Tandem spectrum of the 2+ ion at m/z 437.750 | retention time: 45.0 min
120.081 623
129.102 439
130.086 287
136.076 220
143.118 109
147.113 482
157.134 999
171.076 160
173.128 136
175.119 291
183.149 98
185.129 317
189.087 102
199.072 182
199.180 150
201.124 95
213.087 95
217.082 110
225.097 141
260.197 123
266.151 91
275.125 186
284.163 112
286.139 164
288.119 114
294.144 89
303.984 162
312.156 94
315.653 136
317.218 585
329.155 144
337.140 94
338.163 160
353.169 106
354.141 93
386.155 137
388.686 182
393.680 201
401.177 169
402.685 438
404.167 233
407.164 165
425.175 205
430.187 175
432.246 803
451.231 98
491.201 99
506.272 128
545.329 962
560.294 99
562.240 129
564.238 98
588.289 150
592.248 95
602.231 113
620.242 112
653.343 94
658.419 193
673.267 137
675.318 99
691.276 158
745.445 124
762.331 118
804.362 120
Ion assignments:
mz,ion
147.113,y1
260.197,y2
317.218,y3
432.246,y4
545.329,y5
658.419,y6
745.445,y7
217.082,b2
129.102,y1-H2O
130.086,y1-NH3
199.072,b2-H2O
312.156,b3-H2O
189.087,a2
286.139,int(IDG)
Ranked matches:
1. ESLIDGIK | tentative
2. ESILDGLK | tentative
Mass alone cannot separate the I and L versions.
Precursor neutral mass: 873.485 Da

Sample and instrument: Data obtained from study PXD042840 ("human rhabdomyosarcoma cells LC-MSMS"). Sample species: Homo sapiens. Conditions of this sample: strain: RD cell line; EV-A71 strain H; material: cells; medium: DMEM with 2% FBS; treatment: EV-A71 infection + Pien Tze Huang; dose: 20 µg/mL Pien Tze Huang; MOI 0.01; time: 24 h. enzyme=trypsin. For these measurements the instrument was Q Exactive HF and fragmentation was done by HCD.